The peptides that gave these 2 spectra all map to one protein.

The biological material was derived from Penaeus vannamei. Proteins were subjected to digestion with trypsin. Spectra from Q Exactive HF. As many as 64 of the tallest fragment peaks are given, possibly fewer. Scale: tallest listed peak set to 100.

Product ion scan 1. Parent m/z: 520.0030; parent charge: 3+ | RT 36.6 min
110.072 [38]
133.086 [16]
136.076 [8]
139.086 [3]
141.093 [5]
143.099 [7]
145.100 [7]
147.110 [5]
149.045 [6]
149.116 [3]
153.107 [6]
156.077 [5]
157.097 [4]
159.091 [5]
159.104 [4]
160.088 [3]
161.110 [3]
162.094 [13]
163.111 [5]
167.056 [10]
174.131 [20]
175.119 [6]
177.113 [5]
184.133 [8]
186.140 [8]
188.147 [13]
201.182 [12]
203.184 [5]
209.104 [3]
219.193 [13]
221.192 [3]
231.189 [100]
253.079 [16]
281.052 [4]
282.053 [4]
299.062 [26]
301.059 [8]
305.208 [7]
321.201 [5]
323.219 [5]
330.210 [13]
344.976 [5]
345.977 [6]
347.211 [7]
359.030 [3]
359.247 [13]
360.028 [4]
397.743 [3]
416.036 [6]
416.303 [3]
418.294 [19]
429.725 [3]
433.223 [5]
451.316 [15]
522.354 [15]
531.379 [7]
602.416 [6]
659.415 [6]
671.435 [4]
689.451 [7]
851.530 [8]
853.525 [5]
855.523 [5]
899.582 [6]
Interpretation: (itraq8)-LLASPLHAK(itraq8)
Reliability: 99%
Runners-up: none
Fragment assignments: 451.316 y1, 522.354 y2, 659.415 y3, 330.210 y3^2, 418.294 b1, 531.379 b2, 602.416 b3, 689.451 b4, 899.582 b6, 671.435 b4-H2O, 110.072 H immonium

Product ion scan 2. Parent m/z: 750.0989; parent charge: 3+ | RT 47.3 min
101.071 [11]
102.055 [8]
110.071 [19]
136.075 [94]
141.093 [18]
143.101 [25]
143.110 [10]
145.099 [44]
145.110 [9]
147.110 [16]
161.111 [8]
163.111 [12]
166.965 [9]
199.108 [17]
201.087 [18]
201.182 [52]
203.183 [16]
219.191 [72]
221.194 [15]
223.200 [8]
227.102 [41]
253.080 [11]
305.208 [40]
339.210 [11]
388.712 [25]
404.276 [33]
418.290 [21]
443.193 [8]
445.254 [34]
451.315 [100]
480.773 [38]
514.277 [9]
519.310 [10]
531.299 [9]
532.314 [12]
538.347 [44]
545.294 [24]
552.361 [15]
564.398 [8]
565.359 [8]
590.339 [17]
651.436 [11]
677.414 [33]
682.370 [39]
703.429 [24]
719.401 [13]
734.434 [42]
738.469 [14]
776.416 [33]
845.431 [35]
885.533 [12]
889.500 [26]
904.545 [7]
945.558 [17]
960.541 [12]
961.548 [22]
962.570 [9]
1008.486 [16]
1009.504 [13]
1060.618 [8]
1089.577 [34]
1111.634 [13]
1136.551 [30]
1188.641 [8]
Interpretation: (itraq8)-SGAAQGLAEVVGGLGPEK(itraq8)
Reliability: 99%
Runners-up: none
Fragment assignments: 451.315 y1, 677.414 y3, 339.210 y3^2, 734.434 y4, 904.545 y6, 961.548 y7, 1060.618 y8, 719.401 b5, 776.416 b6, 889.500 b7, 960.541 b8, 1089.577 b9, 1188.641 b10, 101.071 Q immonium, 102.055 E immonium

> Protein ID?
Translational activator GCN1 (C7M84_016804, A0A423SM26).